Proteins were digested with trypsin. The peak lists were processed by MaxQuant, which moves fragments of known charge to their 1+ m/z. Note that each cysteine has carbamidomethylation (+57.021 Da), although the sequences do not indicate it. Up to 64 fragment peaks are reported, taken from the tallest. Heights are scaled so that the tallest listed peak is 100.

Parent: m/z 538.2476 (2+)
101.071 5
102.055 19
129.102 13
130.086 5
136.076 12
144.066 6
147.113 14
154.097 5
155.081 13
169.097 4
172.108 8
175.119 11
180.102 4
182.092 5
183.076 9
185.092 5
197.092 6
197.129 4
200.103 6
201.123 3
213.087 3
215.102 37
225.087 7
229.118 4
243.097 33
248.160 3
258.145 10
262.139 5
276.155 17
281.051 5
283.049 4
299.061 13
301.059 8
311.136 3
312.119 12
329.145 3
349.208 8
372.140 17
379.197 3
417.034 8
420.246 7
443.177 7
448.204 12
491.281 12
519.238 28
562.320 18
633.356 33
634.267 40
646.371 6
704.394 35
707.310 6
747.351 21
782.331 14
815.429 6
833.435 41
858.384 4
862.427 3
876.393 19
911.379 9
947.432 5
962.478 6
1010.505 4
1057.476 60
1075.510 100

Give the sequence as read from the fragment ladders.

The neutral mass of the precursor (m/z 538.2476, 2+) is 1074.481 Da.

y ladder (C-terminus first), start = water + proton (19.018):
y1 147.113: +128.095 = K
y2 276.155: +129.042 = E
y4 448.204: +172.049 = a gap consistent with D + G
y5 519.238: +71.034 = A
y6 634.267: +115.029 = D
y7 747.351: +113.084 = L/I
y8 876.393: +129.042 = E
y9 947.432: +71.039 = A
Final y -> MH+: 128.06 = Q

b series | from N-terminus | start H+ (1.007):
b2 200.103: +199.096 = a gap consistent with A + Q
b3 329.145: +129.042 = E

Reading, N- to C-terminus: QAELDA<172.049>EK (unresolved stretches are given as masses). Mass does not tell L from I, so L stands for either.

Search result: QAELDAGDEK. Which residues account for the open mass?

The gap of 172.049 is GD, calculated 172.048.
Calculated mass 1074.483 Da; observed 1074.481 Da.

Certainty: 0.99
Annotated peaks: 101.071 is a1 | 102.055 is E immonium | 129.102 is y1-H2O | 130.086 is y1-NH3 | 147.113 is y1 | 172.108 is a2 | 182.092 is b2-H2O | 183.076 is b2-NH3 | 200.103 is b2 | 258.145 is y2-H2O | 276.155 is y2 | 311.136 is b3-H2O | 312.119 is b3-NH3 | 329.145 is b3 | 448.204 is y4 | 519.238 is y5 | 634.267 is y6 | 747.351 is y7 | 782.331 is b8-H2O | 858.384 is y8-H2O | 876.393 is y8 | 911.379 is b9-H2O | 947.432 is y9